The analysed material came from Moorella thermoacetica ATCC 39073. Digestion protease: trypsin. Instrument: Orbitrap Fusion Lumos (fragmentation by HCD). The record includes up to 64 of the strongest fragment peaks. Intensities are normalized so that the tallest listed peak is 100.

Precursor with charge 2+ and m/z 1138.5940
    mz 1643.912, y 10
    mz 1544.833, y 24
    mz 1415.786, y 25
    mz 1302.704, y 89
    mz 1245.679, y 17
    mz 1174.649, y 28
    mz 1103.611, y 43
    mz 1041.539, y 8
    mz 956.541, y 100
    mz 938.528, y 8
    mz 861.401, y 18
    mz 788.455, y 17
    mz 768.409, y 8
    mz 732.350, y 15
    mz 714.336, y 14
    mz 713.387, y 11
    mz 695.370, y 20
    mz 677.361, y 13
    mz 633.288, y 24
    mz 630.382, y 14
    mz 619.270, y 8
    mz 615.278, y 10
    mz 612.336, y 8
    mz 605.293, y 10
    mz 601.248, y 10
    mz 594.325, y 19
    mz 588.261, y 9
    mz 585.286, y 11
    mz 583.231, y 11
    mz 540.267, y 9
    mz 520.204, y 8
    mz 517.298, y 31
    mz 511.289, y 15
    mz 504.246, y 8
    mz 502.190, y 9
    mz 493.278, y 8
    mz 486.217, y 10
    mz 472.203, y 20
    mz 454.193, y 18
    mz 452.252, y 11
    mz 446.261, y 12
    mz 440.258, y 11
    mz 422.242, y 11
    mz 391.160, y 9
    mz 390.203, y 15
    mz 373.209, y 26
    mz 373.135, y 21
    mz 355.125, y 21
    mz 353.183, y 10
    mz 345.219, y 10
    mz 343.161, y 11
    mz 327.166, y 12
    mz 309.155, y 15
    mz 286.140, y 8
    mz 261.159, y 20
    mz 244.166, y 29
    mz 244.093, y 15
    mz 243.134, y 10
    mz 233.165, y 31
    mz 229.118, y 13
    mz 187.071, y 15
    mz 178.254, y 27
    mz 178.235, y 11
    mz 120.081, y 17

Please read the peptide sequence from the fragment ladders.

The precursor, m/z 1138.5940 with charge state 2+, has neutral mass 2275.173 Da.

y ladder from the C-terminus, baseline water + proton = 19.018:
y2 244.166: +225.148 = maybe K + P; order not shown
y4 446.261: +202.095 = maybe A + M, or T + T; order not shown
y5 517.298: +71.037 = A
y6 630.382: +113.084 = L/I
y8 788.455: +158.073 = maybe A + S, or G + T; order not shown
y10 956.541: +168.086 = maybe A + P; order not shown
y11 1103.611: +147.070 = F
y12 1174.649: +71.038 = A
y13 1245.679: +71.030 = A
y14 1302.704: +57.025 = G
y15 1415.786: +113.082 = L/I
y16 1544.833: +129.047 = E
y17 1643.912: +99.079 = V
Gap between the last y ion and the whole peptide (MH+): 632.27 = a stretch that the mass alone does not identify

b-ion ladder, read starting at the N-terminus, from a single proton (1.007):
b2 261.159: +260.152 = maybe F + L/I; order not shown
b3 390.203: +129.044 = E
b ion 504.246: +114.043 = perhaps N, or G + G
b ion 633.288: +129.042 = E
b ion 732.350: +99.062 = V
b ion 861.401: +129.051 = E

These singly charged ions give only part of the sequence: [gap 260.152]E[gap 114.043]EVELGAAF[gap 168.086][gap 158.073]LA[gap 202.095][gap 225.148]. Read L as L or I.

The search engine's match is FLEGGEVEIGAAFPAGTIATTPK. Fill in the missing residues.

- FL: calculated 260.152, observed 260.152
- GG: calculated 114.043, observed 114.043
- PA: calculated 168.090, observed 168.086
- GT: calculated 158.069, observed 158.073
- TT: calculated 202.095, observed 202.095
- PK: calculated 225.148, observed 225.148
Whole peptide: calculated 2275.174 Da, measured 2275.173.

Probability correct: 0.99
Peak labels: 120.081 [immonium F]; 187.071 [int(EG)]; 229.118 [int(EV)]; 233.165 [a(2)]; 243.134 [int(LE)]; 244.093 [int(EGG)]; 244.166 [y(2)]; 261.159 [b(2)]; 286.140 [int(GEV)]; 327.166 [int(PAGT)]; 343.161 [int(GGEV)]; 373.135 [int(EGGE)]; 390.203 [b(3)]; 446.261 [y(4)]; 504.246 [b(5)]; 511.289 [int(PAGTIA)]; 517.298 [y(5)]; 605.293 [a(6)]; 615.278 [b(6)-H2O]; 630.382 [y(6)]; 633.288 [b(6)]; 732.350 [b(7)]; 788.455 [y(8)]; 861.401 [b(8)]; 938.528 [y(10)-H2O]; 956.541 [y(10)]; 1103.611 [y(11)]; 1174.649 [y(12)]; 1245.679 [y(13)]; 1302.704 [y(14)]; 1415.786 [y(15)]; 1544.833 [y(16)]; 1643.912 [y(17)]